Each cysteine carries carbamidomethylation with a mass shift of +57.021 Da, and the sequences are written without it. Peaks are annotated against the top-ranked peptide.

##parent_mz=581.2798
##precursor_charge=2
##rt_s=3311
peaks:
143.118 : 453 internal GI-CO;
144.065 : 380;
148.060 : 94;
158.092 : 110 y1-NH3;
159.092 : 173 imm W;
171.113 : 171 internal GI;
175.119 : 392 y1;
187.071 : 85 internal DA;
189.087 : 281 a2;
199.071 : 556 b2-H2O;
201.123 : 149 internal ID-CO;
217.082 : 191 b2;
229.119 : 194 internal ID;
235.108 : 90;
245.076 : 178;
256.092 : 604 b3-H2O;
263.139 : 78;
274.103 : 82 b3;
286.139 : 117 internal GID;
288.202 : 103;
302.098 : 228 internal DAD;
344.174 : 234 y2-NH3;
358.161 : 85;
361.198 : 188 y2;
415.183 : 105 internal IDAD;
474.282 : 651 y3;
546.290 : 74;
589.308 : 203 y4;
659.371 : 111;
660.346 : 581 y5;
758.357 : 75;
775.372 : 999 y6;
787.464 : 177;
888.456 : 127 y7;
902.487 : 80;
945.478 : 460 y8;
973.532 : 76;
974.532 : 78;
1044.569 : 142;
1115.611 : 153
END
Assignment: DTGIDADIWR (confidence 99%)
Chemical formula: C50H76N14O18
Calculated mass: 1160.5462 Da
Error: -1.0 ppm
Intensity explained: 79%
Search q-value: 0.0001
Protein match: methionine--tRNA ligase (MMYC01_204748, A0A175W5W1)
Residues: 388-397
Protein's organism: Madurella mycetomatis
Neutral mass: 1160.545 Da
Stretches of unproven order: D1-T2

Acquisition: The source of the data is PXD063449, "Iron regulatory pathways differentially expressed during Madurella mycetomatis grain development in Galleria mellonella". The specimen is from Madurella mycetomatis. Sample conditions: strain: MM55; material: mycelia; treatment: iron limitation; time: 7 days; medium: iron-deplete yeast nitrogen base with glucose and glutamine, pH 6.5; extract: SDS lysate, FASP tryptic digest. Proteins were subjected to digestion with trypsin. Instrument: Q Exactive; fragmentation: HCD.